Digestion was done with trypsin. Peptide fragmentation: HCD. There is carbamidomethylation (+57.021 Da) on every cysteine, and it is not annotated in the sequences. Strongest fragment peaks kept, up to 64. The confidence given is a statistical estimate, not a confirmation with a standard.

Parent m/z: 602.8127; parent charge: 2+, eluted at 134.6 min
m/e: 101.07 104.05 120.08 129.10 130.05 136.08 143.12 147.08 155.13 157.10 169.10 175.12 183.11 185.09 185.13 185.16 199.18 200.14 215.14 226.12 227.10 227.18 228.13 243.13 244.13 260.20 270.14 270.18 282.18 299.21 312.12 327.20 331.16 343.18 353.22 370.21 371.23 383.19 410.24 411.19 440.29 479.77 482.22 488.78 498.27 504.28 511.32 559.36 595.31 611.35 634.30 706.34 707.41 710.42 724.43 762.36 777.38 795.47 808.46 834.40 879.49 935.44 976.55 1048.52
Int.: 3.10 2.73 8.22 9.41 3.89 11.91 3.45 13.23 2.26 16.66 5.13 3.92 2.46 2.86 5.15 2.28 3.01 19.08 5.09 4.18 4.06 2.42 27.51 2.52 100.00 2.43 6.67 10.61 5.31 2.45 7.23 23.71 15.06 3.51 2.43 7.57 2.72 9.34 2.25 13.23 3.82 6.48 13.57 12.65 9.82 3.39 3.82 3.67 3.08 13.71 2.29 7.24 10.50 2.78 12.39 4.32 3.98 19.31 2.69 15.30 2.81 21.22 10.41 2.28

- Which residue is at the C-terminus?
  That is arginine (R).

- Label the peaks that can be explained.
  129.10 -> a1, 157.10 -> b1, 175.12 -> y1, 270.18 -> b2, 353.22 -> b3-H2O, 371.23 -> b3, 410.24 -> b4-H2O, 504.28 -> y4, 706.34 -> y6, 777.38 -> y7, 834.40 -> y8, 935.44 -> y9, 1048.52 -> y10

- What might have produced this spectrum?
  (carb)-LITGASDSELR, 0.99

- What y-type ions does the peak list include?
  y1, y4, y6, y7, y8, y9 and y10.